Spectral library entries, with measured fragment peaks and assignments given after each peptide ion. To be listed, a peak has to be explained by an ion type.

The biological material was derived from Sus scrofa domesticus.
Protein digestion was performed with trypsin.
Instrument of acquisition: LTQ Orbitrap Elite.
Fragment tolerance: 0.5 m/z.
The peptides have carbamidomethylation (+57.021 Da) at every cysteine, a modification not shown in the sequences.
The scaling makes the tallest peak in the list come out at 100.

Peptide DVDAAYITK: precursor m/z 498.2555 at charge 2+
	187.0 23 = a(2)
	215.0 17 = b(2)
	248.1 4 = y(2)
	330.2 9 = b(3)
	361.2 3 = y(3)
	401.1 9 = b(4)
	402.2 2 = b(4) 13C
	440.9 2 = y(8)^2+
	472.2 7 = b(5)
	489.2 20 = precursor-18^2+
	524.3 10 = y(4)
	525.4 2 = y(4) 13C
	595.4 16 = y(5)
	596.5 4 = y(5) 13C
	635.4 2 = b(6)
	666.5 15 = y(6)
	667.4 5 = y(6) 13C
	748.5 6 = b(7)
	781.5 100 = y(7)
	782.5 25 = y(7) 13C
Confidence: secure, 99%

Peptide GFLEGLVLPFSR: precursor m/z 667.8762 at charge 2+
	506.3 100 = y(4)
	507.4 15 = y(4) 13C
	565.9 9 = y(10)^2+
	599.4 10 = b(6)-18
	617.5 33 = b(6)
	619.5 60 = y(5)
	620.5 15 = y(5) 13C
	698.5 8 = b(7)-18
	716.5 49 = b(7)
	717.5 12 = b(7) 13C
	718.5 56 = y(6)
	719.6 15 = y(6) 13C
	829.5 75 = b(8)
	830.5 27 = b(8) 13C
	888.8 21 = y(8)
Confidence: secure, 99%